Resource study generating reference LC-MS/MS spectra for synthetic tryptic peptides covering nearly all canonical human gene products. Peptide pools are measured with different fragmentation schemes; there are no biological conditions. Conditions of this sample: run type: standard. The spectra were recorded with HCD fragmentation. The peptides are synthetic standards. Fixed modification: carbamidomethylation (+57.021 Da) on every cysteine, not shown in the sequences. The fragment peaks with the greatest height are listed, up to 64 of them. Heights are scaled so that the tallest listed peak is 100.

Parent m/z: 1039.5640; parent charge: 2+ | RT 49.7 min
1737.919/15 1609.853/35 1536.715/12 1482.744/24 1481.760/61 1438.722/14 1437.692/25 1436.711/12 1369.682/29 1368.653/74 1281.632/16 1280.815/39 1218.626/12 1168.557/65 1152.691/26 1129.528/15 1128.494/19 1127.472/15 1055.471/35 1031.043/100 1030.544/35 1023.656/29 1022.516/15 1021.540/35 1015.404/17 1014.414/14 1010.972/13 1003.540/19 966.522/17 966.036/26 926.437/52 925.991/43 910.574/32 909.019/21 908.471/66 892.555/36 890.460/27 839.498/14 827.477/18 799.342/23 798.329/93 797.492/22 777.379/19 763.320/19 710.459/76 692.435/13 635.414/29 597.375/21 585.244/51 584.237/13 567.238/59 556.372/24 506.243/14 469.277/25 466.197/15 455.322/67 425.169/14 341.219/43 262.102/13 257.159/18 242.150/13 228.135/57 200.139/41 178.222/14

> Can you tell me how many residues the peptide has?
17 residues long.

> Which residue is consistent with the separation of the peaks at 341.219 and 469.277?
The spacing comes out at 128.058. That corresponds to glutamine (Q), residue mass 128.059.

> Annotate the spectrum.
1031.043 = p-NH3++, 798.329 = y6, 710.459 = b6, 1368.653 = y11, 1168.557 = y9, 1481.760 = y12, 228.135 = b2, 926.437 = y7, 925.991 = y15++, 341.219 = b3, 200.139 = a2, 1280.815 = b11, 892.555 = b8-H2O, 1055.471 = y8, 1609.853 = y13, 1030.544 = p-H2O++, 910.574 = b8, 1023.656 = b9, 966.036 = b16++, 1152.691 = b10, 469.277 = b4, 797.492 = b7, 909.019 = b15++, 597.375 = b5, 827.477 = b14++, 1281.632 = y10, 1737.919 = y14, 425.169 = y3, 242.150 = LQ internal, 262.102 = y2, 692.435 = b6-H2O

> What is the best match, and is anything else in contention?
NILQKISILEKPFEYNE
ID confidence: near certain
Alternative assignments: none close

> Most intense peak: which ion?
The peak at m/z 1031.043 is p-NH3++: the whole peptide after loss of ammonia.

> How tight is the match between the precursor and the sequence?
That is an error of +1.9 ppm, since the calculated m/z is 1039.5621.

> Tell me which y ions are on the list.
y2, y3, y6, y7, y8, y9, y10, y11, y12, y13, y14 and y15.

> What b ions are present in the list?
b2, b3, b4, b5, b6, b7, b8, b9, b10, b11, b14, b15 and b16.